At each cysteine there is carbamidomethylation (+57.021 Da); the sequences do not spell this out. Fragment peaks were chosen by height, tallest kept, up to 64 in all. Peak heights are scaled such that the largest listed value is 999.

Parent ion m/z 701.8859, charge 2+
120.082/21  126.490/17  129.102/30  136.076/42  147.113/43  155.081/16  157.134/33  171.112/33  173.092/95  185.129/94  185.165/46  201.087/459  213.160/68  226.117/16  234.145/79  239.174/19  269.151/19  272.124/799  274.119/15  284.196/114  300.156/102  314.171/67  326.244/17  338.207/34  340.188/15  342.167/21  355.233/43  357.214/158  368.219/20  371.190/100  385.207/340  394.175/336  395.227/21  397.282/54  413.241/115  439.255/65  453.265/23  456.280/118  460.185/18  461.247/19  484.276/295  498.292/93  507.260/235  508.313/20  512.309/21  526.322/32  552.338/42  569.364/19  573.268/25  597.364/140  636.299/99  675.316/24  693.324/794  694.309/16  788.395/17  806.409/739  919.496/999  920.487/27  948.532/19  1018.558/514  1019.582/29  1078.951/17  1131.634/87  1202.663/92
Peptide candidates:
1. AEALVIIGEICSK - high
Molecular formula: C61H107N15O20S | Monoisotopic mass: 1401.7538 Da | Bonds covered: 11 of 12 | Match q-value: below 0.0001 | Precursor neutral mass: 1401.757 Da
Explained peaks: 129.102: y1-H2O | 147.113: y1 | 157.134: internal-AL-CO | 171.112: internal-IG | 173.092: a2 | 185.129: internal-AL | 185.165: internal-LV-CO | 201.087: b2 | 213.160: internal-LV | 234.145: y2 | 272.124: b3 | 274.119: internal-IC | 284.196: internal-ALV | 300.156: internal-IGE | 314.171: internal-EAL | 326.244: internal-LVI | 357.214: a4 | 385.207: b4 | 394.175: y3 | 397.282: internal-ALVI | 413.241: internal-EALV | 456.280: a5 | 460.185: internal-GEIC | 484.276: b5 | 507.260: y4 | 569.364: a6 | 597.364: b6 | 636.299: y5 | 675.316: y6-H2O | 693.324: y6 | 788.395: y7-H2O | 806.409: y7 | 919.496: y8 | 1018.558: y9 | 1131.634: y10

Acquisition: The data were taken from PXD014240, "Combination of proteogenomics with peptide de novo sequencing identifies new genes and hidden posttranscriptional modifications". In terms of species, the sample is from Sordaria macrospora. Sample details: strain: R19027 (wild type); genotype: wild type; genome: PRJNA391581; material: mycelium; time: 7 days; medium: BMM liquid medium; method: trypsin digestion, pH 8. The enzyme used for digestion was trypsin.